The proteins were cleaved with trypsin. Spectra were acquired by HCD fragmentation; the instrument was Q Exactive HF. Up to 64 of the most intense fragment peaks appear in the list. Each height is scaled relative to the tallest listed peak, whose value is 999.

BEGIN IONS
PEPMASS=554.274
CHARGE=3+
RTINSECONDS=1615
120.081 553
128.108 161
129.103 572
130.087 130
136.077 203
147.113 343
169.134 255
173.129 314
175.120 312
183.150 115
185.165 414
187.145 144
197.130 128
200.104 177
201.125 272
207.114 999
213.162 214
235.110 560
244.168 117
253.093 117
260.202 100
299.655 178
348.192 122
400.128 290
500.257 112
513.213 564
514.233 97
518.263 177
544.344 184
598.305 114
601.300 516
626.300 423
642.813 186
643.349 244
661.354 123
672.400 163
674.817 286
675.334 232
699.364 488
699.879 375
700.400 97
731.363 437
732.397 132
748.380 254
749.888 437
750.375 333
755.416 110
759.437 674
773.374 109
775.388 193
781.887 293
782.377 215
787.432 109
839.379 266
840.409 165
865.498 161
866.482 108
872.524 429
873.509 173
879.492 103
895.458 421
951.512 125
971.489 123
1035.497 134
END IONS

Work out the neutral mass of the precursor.
First m/z − 1.00728, then × 3: 1659.800 Da.

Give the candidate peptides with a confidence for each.
DHM(+15.99)LIPVSM(+15.99)SELEK [99%]

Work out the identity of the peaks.
129.103 [y1-H2O]; 513.213 [b4]; 626.300 [b5]; 147.113 [y1]; 400.128 [b3]; 839.379 [y7]; 518.263 [y9++]; 1035.497 [y9]; 130.087 [y1-NH3]; 253.093 [b2]; 598.305 [a5]; 773.374 [y13++]
Looks chimeric with: SFLSQGQVLK [z=2] - 348.192 [b3]; 544.344 [y5]; 672.400 [y6]; 759.437 [y7]; 872.524 [y8]